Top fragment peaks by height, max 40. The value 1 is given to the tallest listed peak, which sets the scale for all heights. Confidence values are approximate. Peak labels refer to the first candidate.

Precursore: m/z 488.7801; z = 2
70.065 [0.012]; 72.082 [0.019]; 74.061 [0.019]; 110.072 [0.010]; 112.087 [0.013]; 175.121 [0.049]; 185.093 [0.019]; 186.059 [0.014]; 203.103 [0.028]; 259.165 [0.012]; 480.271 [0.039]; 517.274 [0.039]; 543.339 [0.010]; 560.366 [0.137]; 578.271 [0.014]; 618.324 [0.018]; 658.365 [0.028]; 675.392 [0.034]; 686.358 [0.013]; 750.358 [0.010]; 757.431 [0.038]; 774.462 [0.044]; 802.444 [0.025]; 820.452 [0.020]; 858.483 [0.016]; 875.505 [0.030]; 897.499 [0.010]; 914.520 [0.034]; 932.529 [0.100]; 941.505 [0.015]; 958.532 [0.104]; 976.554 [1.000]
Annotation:
175.121,y1
560.366,y4
675.392,y5
774.462,y6
875.505,y7
203.103,b2
802.444,b7
543.339,y4-NH3
658.365,y5-NH3
757.431,y6-NH3
858.483,y7-NH3
185.093,b2-H2O
74.061,a1
480.271,prec-NH3 2+
976.554,prec
72.082,immonium V
112.087,immonium R-NH3
Interpretation: TTVDTKRR
Confidence: 99%
Also possible: -
Modified residues: none
Formula: C39H73N15O14
Error: -0.5 ppm
Cleavages seen: 5 of 7
From protein: Chloride intracellular channel protein 1 (CLIC1, O00299)
Position in protein: 44-51
Species: Homo sapiens

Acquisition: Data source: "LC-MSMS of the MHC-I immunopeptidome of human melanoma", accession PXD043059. This sample is of Homo sapiens origin. Sample details: extract: MHC class I immunoprecipitated peptides. Protease digestion: not performed. Instrument: orbitrap.